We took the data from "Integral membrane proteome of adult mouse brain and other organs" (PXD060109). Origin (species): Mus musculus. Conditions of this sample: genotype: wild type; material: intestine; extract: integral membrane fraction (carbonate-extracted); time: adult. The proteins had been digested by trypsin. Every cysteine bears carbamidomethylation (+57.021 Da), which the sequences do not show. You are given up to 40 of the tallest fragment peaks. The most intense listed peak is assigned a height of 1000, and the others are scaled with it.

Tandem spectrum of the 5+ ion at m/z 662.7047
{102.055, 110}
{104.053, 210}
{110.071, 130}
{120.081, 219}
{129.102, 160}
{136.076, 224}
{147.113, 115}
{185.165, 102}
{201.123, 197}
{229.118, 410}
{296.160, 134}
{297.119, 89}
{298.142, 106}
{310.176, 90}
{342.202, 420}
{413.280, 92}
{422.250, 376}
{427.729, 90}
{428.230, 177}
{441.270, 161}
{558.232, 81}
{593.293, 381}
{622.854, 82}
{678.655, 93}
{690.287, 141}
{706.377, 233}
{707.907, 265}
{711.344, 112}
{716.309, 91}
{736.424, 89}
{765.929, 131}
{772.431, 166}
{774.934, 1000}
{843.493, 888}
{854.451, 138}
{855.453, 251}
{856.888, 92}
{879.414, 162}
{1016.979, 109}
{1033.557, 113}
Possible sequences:
1) QCTSVNMEDLVIAHHEMGHIQYFMQYK, probability 60%
Measured neutral mass: 3308.487 Da
Annotation:
mz,ion
147.11,y(1)
310.18,y(2)
879.41,y(6)
1016.98,y(16)++
711.34,y(17)+++
690.29,b(6)
129.10,y(1)-H2O
558.23,b(5)-H2O
102.06,imm E
104.05,imm M
110.07,imm H
120.08,imm F
136.08,imm Y